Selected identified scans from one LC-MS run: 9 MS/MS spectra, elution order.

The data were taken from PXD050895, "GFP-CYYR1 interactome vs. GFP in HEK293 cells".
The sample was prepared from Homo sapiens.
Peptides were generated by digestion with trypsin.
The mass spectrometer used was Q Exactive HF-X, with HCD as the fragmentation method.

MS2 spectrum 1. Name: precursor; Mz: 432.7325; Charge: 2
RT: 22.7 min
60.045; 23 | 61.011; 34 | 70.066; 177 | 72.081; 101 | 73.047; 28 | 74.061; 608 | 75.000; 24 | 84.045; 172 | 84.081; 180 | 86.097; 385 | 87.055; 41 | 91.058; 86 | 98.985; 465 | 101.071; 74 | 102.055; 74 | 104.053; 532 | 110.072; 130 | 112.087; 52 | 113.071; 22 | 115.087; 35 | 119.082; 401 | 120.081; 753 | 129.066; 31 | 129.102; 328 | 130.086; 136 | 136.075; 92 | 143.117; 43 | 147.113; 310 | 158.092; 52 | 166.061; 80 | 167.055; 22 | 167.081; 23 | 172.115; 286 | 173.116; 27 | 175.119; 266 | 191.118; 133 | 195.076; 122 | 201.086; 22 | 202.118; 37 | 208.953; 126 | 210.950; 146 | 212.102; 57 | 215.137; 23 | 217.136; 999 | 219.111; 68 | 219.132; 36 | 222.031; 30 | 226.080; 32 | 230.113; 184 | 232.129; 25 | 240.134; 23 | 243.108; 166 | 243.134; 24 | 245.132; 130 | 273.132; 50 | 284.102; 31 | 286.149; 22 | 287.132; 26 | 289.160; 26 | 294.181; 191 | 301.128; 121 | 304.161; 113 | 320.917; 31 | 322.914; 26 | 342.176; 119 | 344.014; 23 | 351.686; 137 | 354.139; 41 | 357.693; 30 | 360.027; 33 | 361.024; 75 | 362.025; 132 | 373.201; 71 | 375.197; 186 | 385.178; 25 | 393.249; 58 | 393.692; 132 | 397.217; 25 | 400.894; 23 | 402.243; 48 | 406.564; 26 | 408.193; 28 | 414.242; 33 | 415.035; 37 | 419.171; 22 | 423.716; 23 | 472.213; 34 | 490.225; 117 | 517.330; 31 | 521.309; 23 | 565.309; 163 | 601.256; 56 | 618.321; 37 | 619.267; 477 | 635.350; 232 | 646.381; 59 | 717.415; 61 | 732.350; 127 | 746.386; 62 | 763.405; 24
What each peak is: imm V = 72.081, a(1) = 74.061, imm Q-NH3 = 84.045, imm K-NH3 = 84.081, imm N = 87.055, imm Q = 101.071, imm F = 120.081, y(1)-H2O = 129.102, y(1)-NH3 = 130.086, y(1) = 147.113, a(2) = 202.118, b(2)-H2O = 212.102, b(2) = 230.113, y(2) = 294.181, NQV internal = 342.176, y(3) = 393.249, b(4) = 472.213, y(4) = 521.309, y(5)-NH3 = 618.321, y(5) = 635.350, y(6)-NH3 = 746.386, y(6) = 763.405
Candidate: TQNQVFK
Reliability: 0.99
Also possible: none found
Mods: none
Elemental formula: C38H61N11O12
Precursor error: +0.4 ppm
Bond coverage: 6 of 6
From protein: Calcium-binding and coiled-coil domain-containing protein 1 (CALCOCO1, Q9P1Z2)
Observed mass: 863.450 Da
Stretches of unproven order: none
Probable co-eluting peptide: MIEDAER (2+, m/z 432.20): y(1) = 175.119, b(2) = 245.132, y(2) = 304.161, y(3) = 375.197, y(4) = 490.225, y(5) = 619.267, y(6) = 732.350

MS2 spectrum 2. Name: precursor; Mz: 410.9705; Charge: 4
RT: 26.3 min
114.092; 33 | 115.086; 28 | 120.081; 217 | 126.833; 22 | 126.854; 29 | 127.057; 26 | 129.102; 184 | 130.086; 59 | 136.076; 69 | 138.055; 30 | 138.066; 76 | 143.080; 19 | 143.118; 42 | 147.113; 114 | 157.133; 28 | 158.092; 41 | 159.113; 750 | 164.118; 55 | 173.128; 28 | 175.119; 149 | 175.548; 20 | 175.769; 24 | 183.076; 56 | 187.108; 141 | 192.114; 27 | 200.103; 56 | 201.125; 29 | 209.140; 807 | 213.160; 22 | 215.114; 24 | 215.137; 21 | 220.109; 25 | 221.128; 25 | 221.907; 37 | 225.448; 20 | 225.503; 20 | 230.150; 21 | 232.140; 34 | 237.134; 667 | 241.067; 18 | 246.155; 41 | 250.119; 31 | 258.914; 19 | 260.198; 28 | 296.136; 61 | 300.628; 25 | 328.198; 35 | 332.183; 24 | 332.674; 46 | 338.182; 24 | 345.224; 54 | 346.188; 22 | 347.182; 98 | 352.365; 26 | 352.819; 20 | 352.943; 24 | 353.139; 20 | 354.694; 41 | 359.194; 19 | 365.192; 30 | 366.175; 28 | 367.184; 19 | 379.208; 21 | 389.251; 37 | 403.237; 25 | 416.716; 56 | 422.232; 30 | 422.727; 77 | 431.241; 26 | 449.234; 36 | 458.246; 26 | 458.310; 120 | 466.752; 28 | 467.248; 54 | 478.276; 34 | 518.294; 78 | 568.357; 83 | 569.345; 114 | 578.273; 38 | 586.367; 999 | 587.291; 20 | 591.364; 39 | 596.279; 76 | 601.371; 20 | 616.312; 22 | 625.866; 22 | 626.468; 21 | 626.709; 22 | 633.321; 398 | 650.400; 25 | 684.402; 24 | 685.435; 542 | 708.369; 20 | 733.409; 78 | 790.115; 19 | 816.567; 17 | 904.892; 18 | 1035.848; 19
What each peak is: y(1)-H2O = 129.102, y(1)-NH3 = 130.086, y(1) = 147.113, y(2) = 260.198, b(3) = 296.136, y(7)-H2O^2+ = 422.232, y(7)-NH3^2+ = 422.727, y(7)^2+ = 431.241, y(8)-NH3^2+ = 458.246, y(8)^2+ = 466.752, b(6)-H2O = 578.273, b(6) = 596.279, y(6) = 733.409
Candidate: SAHVNSLAQDETKLK
Reliability: 0.90
Also possible: none found
Mods: none
Elemental formula: C69H117N21O25
Precursor error: -0.0 ppm
Bond coverage: 7 of 14
From protein: Golgin subfamily A member 4 (GOLGA4, Q13439)
Observed mass: 1639.853 Da
Stretches of unproven order: S1-H3, V4-S6, D10-K13
Probable co-eluting peptide: HVQLLGR (2+, m/z 411.75): y(1) = 175.119, y(2) = 232.140, b(2) = 237.134, y(3) = 345.224, b(3) = 365.192, y(4) = 458.310, b(4) = 478.276, y(5) = 586.367, b(5) = 591.364, y(6) = 685.435

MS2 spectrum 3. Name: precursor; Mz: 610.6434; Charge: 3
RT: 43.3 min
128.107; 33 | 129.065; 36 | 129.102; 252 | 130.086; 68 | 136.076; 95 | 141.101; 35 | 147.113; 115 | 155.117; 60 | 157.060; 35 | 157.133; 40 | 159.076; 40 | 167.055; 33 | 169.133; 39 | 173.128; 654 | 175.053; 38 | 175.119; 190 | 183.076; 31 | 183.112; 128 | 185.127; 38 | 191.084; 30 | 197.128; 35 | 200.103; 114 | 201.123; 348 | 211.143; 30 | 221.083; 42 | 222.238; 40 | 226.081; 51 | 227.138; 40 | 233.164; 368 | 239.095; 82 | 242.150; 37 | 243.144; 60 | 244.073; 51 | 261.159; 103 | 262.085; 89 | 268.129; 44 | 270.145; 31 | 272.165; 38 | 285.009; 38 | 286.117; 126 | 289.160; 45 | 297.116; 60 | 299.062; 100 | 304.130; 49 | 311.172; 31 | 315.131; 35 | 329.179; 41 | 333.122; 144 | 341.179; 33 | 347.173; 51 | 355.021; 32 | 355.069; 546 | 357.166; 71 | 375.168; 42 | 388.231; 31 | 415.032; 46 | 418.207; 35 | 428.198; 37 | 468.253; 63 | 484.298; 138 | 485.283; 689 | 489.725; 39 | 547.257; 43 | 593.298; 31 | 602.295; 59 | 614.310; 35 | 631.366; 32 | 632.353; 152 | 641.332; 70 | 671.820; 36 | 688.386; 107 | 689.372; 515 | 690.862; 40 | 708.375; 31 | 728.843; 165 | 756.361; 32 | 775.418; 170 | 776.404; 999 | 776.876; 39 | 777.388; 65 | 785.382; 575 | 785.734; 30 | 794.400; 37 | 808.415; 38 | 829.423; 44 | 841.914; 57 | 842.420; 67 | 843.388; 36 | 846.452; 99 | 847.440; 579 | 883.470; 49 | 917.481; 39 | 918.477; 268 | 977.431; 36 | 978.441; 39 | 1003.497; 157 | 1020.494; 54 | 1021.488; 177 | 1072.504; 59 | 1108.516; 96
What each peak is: y(1) = 175.119, a(2) = 233.164, b(2) = 261.159, y(10)^2+ = 614.310, y(5) = 641.332, y(11)^2+ = 671.820, y(12)^2+ = 728.843, y(6) = 756.361, y(13)-NH3^2+ = 776.876, y(13)^2+ = 785.382, y(14)^2+ = 841.914, y(14)^2+ isotope = 842.420, y(7) = 843.388
Candidate: FIINDREVSDSEIHR
Reliability: 0.99
Also possible: none found
Mods: none
Elemental formula: C78H124N24O27
Precursor error: +0.9 ppm
Bond coverage: 9 of 14
From protein: Myomesin-2 (MYOM2, P54296)
Observed mass: 1828.908 Da
Stretches of unproven order: R6-V8, S11-H14

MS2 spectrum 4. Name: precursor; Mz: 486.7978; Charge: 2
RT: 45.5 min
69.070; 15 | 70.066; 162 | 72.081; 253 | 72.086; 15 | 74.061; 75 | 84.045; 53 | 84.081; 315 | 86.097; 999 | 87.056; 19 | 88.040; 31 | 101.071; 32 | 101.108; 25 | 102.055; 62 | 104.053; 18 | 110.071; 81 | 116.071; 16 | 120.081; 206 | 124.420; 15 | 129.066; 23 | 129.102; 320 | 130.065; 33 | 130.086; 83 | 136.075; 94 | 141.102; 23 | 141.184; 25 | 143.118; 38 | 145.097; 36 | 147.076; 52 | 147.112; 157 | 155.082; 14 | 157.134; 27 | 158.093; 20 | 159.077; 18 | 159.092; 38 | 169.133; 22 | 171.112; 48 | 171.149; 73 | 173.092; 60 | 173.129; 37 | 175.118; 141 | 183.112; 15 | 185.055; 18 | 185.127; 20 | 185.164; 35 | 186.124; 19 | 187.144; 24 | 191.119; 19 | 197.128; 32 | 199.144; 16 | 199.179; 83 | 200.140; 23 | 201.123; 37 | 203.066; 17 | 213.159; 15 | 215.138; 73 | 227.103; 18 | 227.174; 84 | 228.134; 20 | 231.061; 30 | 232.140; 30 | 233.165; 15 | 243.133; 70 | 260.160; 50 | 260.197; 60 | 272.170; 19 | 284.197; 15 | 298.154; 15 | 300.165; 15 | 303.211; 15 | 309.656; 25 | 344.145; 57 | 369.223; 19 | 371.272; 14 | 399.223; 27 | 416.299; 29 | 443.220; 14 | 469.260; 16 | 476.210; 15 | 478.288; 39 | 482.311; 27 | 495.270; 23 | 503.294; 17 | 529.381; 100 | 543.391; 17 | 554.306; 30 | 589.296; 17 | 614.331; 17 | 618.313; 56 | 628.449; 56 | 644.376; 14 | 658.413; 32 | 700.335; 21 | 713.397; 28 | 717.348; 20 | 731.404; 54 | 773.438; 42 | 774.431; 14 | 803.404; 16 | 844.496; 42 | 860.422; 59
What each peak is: imm V = 72.081, imm K-NH3 = 84.081, imm L/I = 86.097, imm D = 88.040, a(1) = 101.108, y(1)-H2O = 129.102, y(1)-NH3 = 130.086, y(1) = 147.112, imm W = 159.092, y(2) = 260.197, ALV internal = 284.197, b(2)-NH3 = 298.154, DALV internal = 399.223, parent-NH3^2+ = 478.288, y(5) = 543.391, b(5) = 614.331, y(6) = 658.413, b(6) = 713.397, y(7) = 844.496
Candidate: KWDALVIK
Reliability: 0.99
Also possible: none found
Mods: none
Elemental formula: C47H77N11O11
Precursor error: +0.7 ppm
Bond coverage: 6 of 7
From protein: StAR-related lipid transfer protein 7, mitochondrial (STARD7, Q9NQZ5)
Observed mass: 971.581 Da
Stretches of unproven order: A4-L5

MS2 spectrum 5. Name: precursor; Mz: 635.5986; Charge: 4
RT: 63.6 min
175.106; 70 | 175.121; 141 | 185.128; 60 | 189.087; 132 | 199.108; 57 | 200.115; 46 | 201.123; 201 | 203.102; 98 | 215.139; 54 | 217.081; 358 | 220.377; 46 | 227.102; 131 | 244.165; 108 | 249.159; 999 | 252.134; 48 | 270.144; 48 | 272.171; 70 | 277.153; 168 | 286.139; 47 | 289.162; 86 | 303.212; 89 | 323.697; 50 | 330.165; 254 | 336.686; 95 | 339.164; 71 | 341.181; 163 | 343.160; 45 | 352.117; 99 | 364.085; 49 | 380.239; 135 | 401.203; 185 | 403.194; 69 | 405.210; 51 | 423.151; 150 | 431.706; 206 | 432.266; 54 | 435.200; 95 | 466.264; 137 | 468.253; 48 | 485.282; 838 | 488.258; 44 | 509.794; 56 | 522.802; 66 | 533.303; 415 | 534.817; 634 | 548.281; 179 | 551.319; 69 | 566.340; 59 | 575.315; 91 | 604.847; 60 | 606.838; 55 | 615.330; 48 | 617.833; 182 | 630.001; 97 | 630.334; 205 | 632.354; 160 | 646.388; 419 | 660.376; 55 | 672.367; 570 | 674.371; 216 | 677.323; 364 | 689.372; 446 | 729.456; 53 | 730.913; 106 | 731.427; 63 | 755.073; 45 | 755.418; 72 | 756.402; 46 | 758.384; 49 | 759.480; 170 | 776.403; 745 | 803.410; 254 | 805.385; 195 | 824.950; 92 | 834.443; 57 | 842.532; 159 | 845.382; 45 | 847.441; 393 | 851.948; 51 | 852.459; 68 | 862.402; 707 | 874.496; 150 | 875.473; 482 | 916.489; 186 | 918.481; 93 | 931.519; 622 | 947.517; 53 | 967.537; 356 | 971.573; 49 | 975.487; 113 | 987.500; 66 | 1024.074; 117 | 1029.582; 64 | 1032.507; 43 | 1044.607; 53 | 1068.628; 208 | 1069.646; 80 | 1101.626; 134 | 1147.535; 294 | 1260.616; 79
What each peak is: y(1) = 175.121, a(2) = 249.159, b(2) = 277.153, ISE internal = 330.165, y(6)^2+ = 336.686, SELA internal = 401.203, y(5) = 575.315, y(6) = 672.367, y(20)^3+ = 755.073, y(7) = 803.410, y(14)^2+ = 824.950, y(15)^2+ = 875.473, y(8) = 916.489, y(17)^2+ = 967.537, y(18)^2+ = 1024.074, y(9) = 1029.582
Candidate: YISELAITTRPHQIIMPSAIER
Reliability: 0.99
Also possible: none found
Mods: none
Elemental formula: C113H187N31O33S
Precursor error: +1.0 ppm
Bond coverage: 11 of 21
From protein: Ubiquitin carboxyl-terminal hydrolase 9X (USP9X, Q93008)
Observed mass: 2538.365 Da
Stretches of unproven order: Y1-I2, S3-E4, A6-I7, T9-Q13, S18-E21
Probable co-eluting peptide: RYDLEQGLGDLLTERK (3+, m/z 636.00): y(2) = 303.212, b(3) = 435.200, y(4) = 533.303, b(4) = 548.281, y(5) = 646.388, b(5) = 677.323, b(6) = 805.385, b(7) = 862.402, y(7) = 874.496, y(8) = 931.519, b(8) = 975.487, b(9) = 1032.507, y(9) = 1044.607, y(10) = 1101.626, b(10) = 1147.535, b(11) = 1260.616

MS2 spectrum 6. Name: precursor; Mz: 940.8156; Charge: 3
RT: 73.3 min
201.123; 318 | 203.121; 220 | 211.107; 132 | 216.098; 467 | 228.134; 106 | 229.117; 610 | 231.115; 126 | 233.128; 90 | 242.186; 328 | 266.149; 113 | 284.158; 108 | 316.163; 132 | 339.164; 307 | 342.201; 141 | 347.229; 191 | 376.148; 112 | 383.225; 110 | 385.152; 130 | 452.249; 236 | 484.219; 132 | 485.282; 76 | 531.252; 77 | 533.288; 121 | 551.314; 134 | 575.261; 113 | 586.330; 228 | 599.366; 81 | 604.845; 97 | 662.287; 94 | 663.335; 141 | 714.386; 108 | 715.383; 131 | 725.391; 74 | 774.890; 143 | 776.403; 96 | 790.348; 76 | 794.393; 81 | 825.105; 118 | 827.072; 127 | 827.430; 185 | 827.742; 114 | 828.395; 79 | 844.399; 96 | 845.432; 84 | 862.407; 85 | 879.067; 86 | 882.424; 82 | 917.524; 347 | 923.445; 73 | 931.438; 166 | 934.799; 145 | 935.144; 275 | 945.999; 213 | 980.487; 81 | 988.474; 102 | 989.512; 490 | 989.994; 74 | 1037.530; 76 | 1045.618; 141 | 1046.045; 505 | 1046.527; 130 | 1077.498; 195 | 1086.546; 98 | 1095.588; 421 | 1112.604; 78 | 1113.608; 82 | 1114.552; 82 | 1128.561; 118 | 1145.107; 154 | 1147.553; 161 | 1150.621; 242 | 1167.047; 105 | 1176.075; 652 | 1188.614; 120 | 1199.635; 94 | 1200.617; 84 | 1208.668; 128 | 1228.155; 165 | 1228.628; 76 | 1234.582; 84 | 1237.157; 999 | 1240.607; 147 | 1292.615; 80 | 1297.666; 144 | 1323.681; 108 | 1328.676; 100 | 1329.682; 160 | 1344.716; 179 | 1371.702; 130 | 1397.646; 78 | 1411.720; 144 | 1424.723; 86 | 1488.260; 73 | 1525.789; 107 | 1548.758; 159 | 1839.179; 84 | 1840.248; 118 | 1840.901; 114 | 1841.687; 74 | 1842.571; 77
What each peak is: a(2) = 201.123, b(2)-H2O = 211.107, b(2) = 229.117, y(2)-H2O = 242.186, b(3) = 342.201, y(3) = 347.229, PYD internal = 376.148, y(5) = 533.288, y(11)^2+ = 604.845, b(7)-H2O = 827.430, b(7)-NH3 = 828.395, b(7) = 845.432, y(9) = 917.524, parent-H2O^3+ = 934.799, parent-NH3^3+ = 935.144, y(10) = 1045.618, b(9)-H2O = 1114.552, y(20)-H2O^2+ = 1167.047, y(20)^2+ = 1176.075, y(11) = 1208.668, b(23)-H2O^2+ = 1328.676, y(14) = 1525.789
Candidate: EVIKPYDWTYTTDYKGTLLGESLK
Reliability: 0.90
Also possible: none found
Mods: none
Elemental formula: C131H198N28O41
Precursor error: -0.7 ppm
Bond coverage: 10 of 23
From protein: TIP41-like protein (TIPRL, O75663)
Observed mass: 2819.425 Da
Stretches of unproven order: E1-V2, P5-D7, W8-Y10, T11-D13, G16-L19, G20-E21, S22-K24

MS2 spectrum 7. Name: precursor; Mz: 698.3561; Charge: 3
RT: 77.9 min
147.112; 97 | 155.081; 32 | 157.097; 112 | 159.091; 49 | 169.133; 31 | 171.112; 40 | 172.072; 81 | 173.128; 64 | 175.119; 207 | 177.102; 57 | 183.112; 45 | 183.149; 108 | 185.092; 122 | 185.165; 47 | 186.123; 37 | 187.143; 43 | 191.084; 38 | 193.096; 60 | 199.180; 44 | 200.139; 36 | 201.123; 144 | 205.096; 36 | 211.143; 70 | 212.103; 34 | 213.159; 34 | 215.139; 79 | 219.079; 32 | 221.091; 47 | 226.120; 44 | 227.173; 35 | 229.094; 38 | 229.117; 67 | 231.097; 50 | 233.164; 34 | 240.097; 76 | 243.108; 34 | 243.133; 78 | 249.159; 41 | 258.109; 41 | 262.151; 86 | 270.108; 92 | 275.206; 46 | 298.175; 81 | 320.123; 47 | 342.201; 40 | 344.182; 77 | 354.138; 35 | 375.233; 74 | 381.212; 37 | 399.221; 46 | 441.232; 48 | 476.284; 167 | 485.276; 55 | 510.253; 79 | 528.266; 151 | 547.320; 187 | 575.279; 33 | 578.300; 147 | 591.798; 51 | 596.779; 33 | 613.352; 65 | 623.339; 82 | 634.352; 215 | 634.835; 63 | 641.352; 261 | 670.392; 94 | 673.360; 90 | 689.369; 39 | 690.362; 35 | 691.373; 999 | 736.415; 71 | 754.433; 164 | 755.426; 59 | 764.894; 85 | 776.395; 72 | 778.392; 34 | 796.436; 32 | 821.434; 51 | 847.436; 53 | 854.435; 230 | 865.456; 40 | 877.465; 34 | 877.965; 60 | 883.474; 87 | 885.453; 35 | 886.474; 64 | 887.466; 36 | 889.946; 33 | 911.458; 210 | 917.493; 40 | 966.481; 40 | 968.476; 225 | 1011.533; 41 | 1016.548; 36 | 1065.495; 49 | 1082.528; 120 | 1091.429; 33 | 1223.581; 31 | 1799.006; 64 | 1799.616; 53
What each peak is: a(2) = 157.097, NG internal = 172.072, LS-CO internal = 173.128, y(1) = 175.119, LS-H2O internal = 183.112, PI-CO internal = 183.149, b(2) = 185.092, IT-CO internal = 187.143, GY-CO internal = 193.096, LL-CO internal = 199.180, LS internal = 201.123, PI internal = 211.143, IT internal = 215.139, GY internal = 221.091, LL internal = 227.173, NGG internal = 229.094, TE internal = 231.097, EQ-H2O internal = 240.097, QN internal = 243.108, EL internal = 243.133, EQ internal = 258.109, y(2) = 262.151, b(3) = 298.175, ITE internal = 344.182, y(3) = 375.233, b(4)-H2O = 381.212, b(4) = 399.221, PITE internal = 441.232, y(4) = 476.284, b(5)-H2O = 510.253, b(5) = 528.266, y(5) = 547.320, a(6) = 613.352, b(6)-H2O = 623.339, y(6) = 634.352, b(6) = 641.352, y(7)-H2O = 673.360, y(7) = 691.373, b(7)-H2O = 736.415, b(7) = 754.433, y(8) = 854.435, b(8)-H2O = 865.456, b(8) = 883.474, y(9) = 911.458, y(10) = 968.476, b(9) = 1011.533, y(11)-NH3 = 1065.495, y(11) = 1082.528
Candidate: SPITELLEQNGGYGSATLSR
Reliability: 0.99
Also possible: none found
Mods: none
Elemental formula: C89H145N25O33
Precursor error: +1.3 ppm
Bond coverage: 18 of 19
From protein: Cyclin-G-associated kinase (GAK, O14976)
Observed mass: 2092.046 Da
Stretches of unproven order: S1-P2

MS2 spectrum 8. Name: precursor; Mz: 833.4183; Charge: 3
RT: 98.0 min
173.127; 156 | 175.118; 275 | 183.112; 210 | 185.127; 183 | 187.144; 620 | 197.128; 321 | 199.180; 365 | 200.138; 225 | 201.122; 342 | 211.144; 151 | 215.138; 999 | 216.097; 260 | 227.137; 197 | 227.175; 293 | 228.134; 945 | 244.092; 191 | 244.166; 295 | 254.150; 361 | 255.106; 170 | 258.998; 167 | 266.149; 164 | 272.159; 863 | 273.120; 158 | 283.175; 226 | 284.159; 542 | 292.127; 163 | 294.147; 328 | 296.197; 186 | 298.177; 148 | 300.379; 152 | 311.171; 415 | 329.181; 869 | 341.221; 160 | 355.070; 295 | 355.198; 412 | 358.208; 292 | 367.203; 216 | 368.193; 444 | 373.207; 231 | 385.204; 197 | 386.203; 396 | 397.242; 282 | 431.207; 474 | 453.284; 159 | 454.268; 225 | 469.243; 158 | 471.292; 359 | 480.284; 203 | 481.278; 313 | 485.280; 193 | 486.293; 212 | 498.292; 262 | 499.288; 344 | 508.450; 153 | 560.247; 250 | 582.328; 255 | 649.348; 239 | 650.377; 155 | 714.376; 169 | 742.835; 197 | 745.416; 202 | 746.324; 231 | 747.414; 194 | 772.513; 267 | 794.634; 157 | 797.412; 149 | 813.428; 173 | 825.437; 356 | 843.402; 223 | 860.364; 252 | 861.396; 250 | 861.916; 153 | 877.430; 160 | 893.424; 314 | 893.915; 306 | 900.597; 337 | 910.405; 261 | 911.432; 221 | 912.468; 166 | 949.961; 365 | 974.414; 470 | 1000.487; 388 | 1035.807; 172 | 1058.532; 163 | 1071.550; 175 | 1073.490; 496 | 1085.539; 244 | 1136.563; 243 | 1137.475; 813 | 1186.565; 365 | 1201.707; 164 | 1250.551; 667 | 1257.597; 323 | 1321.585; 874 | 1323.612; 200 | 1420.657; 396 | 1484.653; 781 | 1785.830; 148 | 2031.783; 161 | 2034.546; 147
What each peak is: a(3) = 200.138, b(3) = 228.134, GLT-H2O internal = 254.150, GLT internal = 272.159, y(2) = 294.147, b(4)-H2O = 311.171, b(4) = 329.181, a(5) = 358.208, b(5)-H2O = 368.193, TGLT internal = 373.207, b(5) = 386.203, y(3) = 431.207, a(6) = 471.292, b(6)-H2O = 481.278, b(6) = 499.288, y(4) = 560.247, b(7)-H2O = 582.328, y(11)^2+ = 742.835, y(5) = 746.324, y(6) = 860.364, y(14)^2+ = 893.424, y(15)^2+ = 949.961, y(7) = 974.414, y(16)^2+ = 1000.487, y(18)^2+ = 1085.539, y(8) = 1137.475, y(9)-CH4SO = 1186.565, y(9) = 1250.551, y(10)-CH4SO = 1257.597, y(10) = 1321.585, y(11)-CH4SO = 1420.657, y(11) = 1484.653, y(14) = 1785.830
Candidate: GGLTGLTLTSLYALYNNWEHM[+15.9949]K
Reliability: 0.99
Also possible: none found
Mods: oxidation on M21
Elemental formula: C113H172N28O34S
Precursor error: +0.8 ppm
Bond coverage: 16 of 21
From protein: Mitochondrial import inner membrane translocase subunit Tim23 (TIMM23, O14925)
Observed mass: 2497.233 Da
Stretches of unproven order: G1-L3, T9-L11, M21-K22

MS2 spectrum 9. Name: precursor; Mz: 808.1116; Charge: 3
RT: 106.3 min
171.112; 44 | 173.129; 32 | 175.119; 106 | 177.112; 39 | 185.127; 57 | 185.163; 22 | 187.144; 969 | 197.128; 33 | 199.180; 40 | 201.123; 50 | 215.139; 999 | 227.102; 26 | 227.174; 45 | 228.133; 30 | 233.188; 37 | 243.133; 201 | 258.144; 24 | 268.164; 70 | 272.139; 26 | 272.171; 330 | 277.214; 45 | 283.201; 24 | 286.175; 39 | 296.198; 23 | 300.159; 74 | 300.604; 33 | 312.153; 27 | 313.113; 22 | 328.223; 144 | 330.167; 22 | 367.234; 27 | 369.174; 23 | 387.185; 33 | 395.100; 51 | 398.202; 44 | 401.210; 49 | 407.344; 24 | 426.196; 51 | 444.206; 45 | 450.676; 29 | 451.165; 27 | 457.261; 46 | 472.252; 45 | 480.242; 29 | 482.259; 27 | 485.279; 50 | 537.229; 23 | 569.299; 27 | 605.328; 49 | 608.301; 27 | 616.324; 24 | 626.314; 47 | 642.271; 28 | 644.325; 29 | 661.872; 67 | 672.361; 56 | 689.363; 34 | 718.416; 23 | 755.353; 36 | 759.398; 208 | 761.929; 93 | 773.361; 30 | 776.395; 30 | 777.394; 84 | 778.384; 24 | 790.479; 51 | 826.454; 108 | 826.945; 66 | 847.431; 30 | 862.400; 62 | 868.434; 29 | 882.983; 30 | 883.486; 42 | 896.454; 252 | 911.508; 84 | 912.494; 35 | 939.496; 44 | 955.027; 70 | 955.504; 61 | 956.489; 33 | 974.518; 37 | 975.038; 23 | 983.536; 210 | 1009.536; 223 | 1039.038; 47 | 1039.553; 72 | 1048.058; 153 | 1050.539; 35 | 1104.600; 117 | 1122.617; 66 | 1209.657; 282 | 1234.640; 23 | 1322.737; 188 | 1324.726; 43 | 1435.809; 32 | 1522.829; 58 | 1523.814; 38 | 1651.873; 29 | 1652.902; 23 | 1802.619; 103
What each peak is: GL internal = 171.112, SI-CO internal = 173.129, y(1) = 175.119, LA internal = 185.127, a(2) = 187.144, b(2)-H2O = 197.128, LL-CO internal = 199.180, SI internal = 201.123, b(2) = 215.139, EP internal = 227.102, LL internal = 227.174, LE internal = 243.133, SGL internal = 258.144, y(2) = 272.171, LES-H2O internal = 312.153, b(3) = 328.223, LES internal = 330.167, LEGS internal = 387.185, y(3) = 401.210, b(4) = 457.261, y(4) = 472.252, y(11)^2+ = 605.328, y(12)^2+ = 661.872, y(6) = 672.361, y(13)^2+ = 718.416, y(7) = 759.398, y(14)^2+ = 761.929, y(15)^2+ = 826.454, y(16)^2+ = 882.983, y(16)^2+ isotope = 883.486, y(8) = 896.454, y(17)^2+ = 911.508, y(18)^2+ = 955.027, y(19)-H2O^2+ = 974.518, y(19)-NH3^2+ = 975.038, y(19)^2+ = 983.536, y(9) = 1009.536, y(20)-H2O^2+ = 1039.038, y(20)-NH3^2+ = 1039.553, y(20)^2+ = 1048.058, y(21)^2+ = 1104.600, y(10) = 1122.617, y(11) = 1209.657, y(12) = 1322.737, y(13) = 1435.809, y(14) = 1522.829, y(15) = 1651.873
Candidate: TLLEGSGLESIISIIHSSLAEPR
Reliability: 0.99
Also possible: none found
Mods: none
Elemental formula: C106H180N28O36
Precursor error: +0.6 ppm
Bond coverage: 20 of 22
From protein: Fatty acid synthase (FASN, P49327)
Observed mass: 2421.313 Da
Stretches of unproven order: T1-L2, S18-L19